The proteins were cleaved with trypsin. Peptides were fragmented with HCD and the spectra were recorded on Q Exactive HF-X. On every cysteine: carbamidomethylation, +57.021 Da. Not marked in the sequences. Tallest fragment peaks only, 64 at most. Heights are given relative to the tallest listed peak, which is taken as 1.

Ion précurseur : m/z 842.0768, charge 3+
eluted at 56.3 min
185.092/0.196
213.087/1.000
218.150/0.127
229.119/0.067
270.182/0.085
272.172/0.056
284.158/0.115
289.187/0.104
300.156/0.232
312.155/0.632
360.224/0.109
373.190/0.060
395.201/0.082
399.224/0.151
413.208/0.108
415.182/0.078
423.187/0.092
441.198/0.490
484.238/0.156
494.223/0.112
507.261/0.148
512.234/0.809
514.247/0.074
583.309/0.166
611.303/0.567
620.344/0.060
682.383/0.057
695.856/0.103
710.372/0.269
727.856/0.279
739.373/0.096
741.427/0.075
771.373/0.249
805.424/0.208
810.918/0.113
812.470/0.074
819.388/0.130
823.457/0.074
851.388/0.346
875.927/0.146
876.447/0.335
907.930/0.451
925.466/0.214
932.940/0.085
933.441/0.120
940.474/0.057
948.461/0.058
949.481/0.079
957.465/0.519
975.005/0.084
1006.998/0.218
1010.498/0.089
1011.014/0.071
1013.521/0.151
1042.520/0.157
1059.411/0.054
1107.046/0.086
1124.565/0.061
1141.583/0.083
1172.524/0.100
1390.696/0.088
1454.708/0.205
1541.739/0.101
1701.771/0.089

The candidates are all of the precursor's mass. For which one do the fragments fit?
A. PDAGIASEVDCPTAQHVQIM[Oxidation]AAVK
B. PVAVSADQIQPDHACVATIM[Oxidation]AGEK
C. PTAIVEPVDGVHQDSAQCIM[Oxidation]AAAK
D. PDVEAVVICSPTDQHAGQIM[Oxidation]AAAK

Candidate D. Counting the matched b and y ions gives 1 for A, 0 for B, 5 for C and 26 for D.

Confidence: 99%
Fragment annotation: [(185.092, "a2"), (213.087, "b2"), (218.150, "y2"), (229.119, "int(VE)"), (270.182, "int(AVV)"), (284.158, "a3"), (289.187, "y3"), (300.156, "int(VEA)"), (312.155, "b3"), (360.224, "y4"), (373.190, "int(VIC)"), (399.224, "int(VEAV)"), (415.182, "int(DVEA)"), (423.187, "b4-H2O"), (441.198, "b4"), (484.238, "a5"), (494.223, "b5-H2O"), (507.261, "y5"), (512.234, "b5"), (583.309, "a6"), (611.303, "b6"), (620.344, "y6"), (695.856, "y14-CH4SO^2"), (710.372, "b7"), (727.856, "y14^2"), (739.373, "y15-CH4SO^2"), (741.427, "y8-CH4SO"), (771.373, "y15^2"), (805.424, "y8"), (819.388, "y16-CH4SO^2"), (823.457, "b8"), (851.388, "y16^2"), (875.927, "y17-CH4SO^2"), (907.930, "y17^2"), (925.466, "y18-CH4SO^2"), (948.461, "y18-H2O^2"), (957.465, "y18^2"), (975.005, "y19-CH4SO^2"), (1006.998, "y19^2"), (1013.521, "y10"), (1042.520, "y20^2"), (1107.046, "y21^2"), (1141.583, "y11"), (1454.708, "y14"), (1541.739, "y15"), (1701.771, "y16")]